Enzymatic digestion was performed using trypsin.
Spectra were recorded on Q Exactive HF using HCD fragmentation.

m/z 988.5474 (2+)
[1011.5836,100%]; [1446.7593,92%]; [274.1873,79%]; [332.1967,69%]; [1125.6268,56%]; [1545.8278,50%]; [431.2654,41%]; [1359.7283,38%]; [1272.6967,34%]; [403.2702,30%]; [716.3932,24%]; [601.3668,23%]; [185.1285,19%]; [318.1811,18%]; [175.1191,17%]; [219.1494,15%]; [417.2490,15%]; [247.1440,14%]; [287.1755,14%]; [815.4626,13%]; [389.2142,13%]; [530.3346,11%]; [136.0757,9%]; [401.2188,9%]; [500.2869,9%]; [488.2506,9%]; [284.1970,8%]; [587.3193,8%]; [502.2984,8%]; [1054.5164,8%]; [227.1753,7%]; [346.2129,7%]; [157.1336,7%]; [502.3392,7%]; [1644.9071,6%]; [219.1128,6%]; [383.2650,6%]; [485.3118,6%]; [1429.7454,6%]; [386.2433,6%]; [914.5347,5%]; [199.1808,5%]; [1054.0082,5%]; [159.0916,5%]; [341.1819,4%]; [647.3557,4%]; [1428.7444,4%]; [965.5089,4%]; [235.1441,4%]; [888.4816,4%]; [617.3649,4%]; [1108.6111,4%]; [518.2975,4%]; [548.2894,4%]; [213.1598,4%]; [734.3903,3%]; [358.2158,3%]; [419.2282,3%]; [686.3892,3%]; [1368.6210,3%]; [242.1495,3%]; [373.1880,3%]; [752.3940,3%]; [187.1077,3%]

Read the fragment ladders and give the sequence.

Since the precursor at m/z 988.5474 has charge 2+, its neutral mass is 1975.080 Da.

y ions in order from the C-terminus, measured from water plus a proton (19.018):
y1 175.1191: +156.1013 = R
y2 274.1873: +99.0682 = V
y3 389.2142: +115.0269 = D
y4 502.2984: +113.0842 = L/I
y5 601.3668: +99.0684 = V
y6 716.3932: +115.0264 = D
y7 815.4626: +99.0694 = V
y8 914.5347: +99.0721 = V
y9 1011.5836: +97.0489 = P
y10 1125.6268: +114.0432 = N
y11 1272.6967: +147.0699 = F
y12 1359.7283: +87.0316 = S
y13 1446.7593: +87.0310 = S
y14 1545.8278: +99.0685 = V
y15 1644.9071: +99.0793 = V
How far from the last y ion to MH+? 331.18 = residues left unassigned

Reading the b ions from the N-terminus, with a proton (1.007) as the start:
b2 185.1285: +184.1212 = a gap consistent with A + L/I
b3 332.1967: +147.0682 = F
b4 431.2654: +99.0687 = V
b5 530.3346: +99.0692 = V
b6 617.3649: +87.0303 = S
b(n) 965.5089: +348.1440 = residues left unassigned

Combined: [gap 184.1212]FVVSSFNPVVDVLDVR. These steps give only the mass of each gap. Mass does not tell L from I, so L stands for either.

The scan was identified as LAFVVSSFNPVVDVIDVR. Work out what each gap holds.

The gap of 184.1212 is LA, calculated 184.121.
Total: 1975.078 Da calculated, 1975.080 Da from the precursor.

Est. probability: 0.99
Peak assignments: a2 = 157.1336 | y1 = 175.1191 | b2 = 185.1285 | internal VS = 187.1077 | internal VI = 213.1598 | internal AF = 219.1128 | internal FV-CO = 219.1494 | internal FV = 247.1440 | y2 = 274.1873 | internal AFV = 318.1811 | b3 = 332.1967 | internal FVV = 346.2129 | y3 = 389.2142 | a4 = 403.2702 | internal AFVV = 417.2490 | b4 = 431.2654 | y4 = 502.2984 | a5 = 502.3392 | b5 = 530.3346 | y5 = 601.3668 | b6 = 617.3649 | b7-H2O = 686.3892 | y6 = 716.3932 | y7 = 815.4626 | y8 = 914.5347 | b9 = 965.5089 | y9 = 1011.5836 | y10 = 1125.6268 | y11 = 1272.6967 | y12 = 1359.7283 | y13-H2O = 1428.7444 | y13-NH3 = 1429.7454 | y13 = 1446.7593 | y14 = 1545.8278 | y15 = 1644.9071